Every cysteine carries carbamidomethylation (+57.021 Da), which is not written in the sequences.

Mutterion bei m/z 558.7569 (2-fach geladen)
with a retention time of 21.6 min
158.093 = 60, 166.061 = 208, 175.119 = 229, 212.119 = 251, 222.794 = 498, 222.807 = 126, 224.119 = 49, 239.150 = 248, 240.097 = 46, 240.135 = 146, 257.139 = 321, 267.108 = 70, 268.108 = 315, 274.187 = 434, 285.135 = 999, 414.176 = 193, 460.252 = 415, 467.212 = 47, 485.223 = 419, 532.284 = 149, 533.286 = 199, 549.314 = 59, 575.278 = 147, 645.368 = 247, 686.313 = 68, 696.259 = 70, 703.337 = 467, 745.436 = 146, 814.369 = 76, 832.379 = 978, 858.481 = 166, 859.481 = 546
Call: FHEQDGEVR - 0.99
PTMs: none
Monoisotopic mass: 1115.4996 Da
Mass error: -0.3 ppm
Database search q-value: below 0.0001
From protein: 1-aminocyclopropane-1-carboxylate oxidase isogeny 1 (KK1_043830, A0A151QY17)
Location: 124-132
Taxon: Cajanus cajan
Neutral mass: 1115.499 Da
Peak assignments: y1-NH3+ = 158.093 | y1+ = 175.119 | a2+ = 257.139 | int HE = 267.108 | y2+ = 274.187 | b2+ = 285.135 | b3+ = 414.176 | y4+ = 460.252 | y8++ = 485.223 | y5+ = 575.278 | y6-NH3+ = 686.313 | y6+ = 703.337 | y7-H2O+ = 814.369 | y7+ = 832.379

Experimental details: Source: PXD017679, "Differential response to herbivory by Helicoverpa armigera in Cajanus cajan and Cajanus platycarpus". Sample origin: Cajanus cajan. The digesting enzyme was trypsin. Spectra from Q Exactive HF.